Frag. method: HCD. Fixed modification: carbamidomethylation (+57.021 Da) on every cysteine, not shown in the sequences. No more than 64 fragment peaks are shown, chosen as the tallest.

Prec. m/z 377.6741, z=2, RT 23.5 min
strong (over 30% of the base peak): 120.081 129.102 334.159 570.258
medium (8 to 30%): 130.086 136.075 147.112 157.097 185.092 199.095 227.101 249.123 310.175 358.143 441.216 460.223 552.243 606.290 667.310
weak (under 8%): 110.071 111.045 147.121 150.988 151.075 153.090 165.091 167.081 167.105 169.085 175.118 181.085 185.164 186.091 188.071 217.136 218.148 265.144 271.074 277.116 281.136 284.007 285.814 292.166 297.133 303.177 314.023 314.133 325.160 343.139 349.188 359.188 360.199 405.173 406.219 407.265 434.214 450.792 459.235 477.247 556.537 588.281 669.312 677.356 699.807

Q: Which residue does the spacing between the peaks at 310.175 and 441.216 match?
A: The step is 131.041; methionine (M) has residue mass 131.040 and matches it.

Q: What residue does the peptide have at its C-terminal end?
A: That is lysine (K).

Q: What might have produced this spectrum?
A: SPEMYK
Probability: 98%
Other contenders: none close

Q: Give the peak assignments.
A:
* 129.102 = y1-H2O
* 130.086 = y1-NH3
* 136.075 = Y immonium
* 147.112 = y1
* 157.097 = a2
* 167.081 = b2-H2O
* 185.092 = b2
* 227.101 = internal-PE
* 277.116 = y4-NH3++
* 292.166 = y2-H2O
* 310.175 = y2
* 314.133 = b3
* 334.159 = y5++
* 358.143 = internal-PEM
* 441.216 = y3
* 552.243 = y4-H2O
* 570.258 = y4
* 667.310 = y5

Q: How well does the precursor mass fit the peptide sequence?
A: That is an error of -4.1 ppm, since the calculated m/z is 377.6756.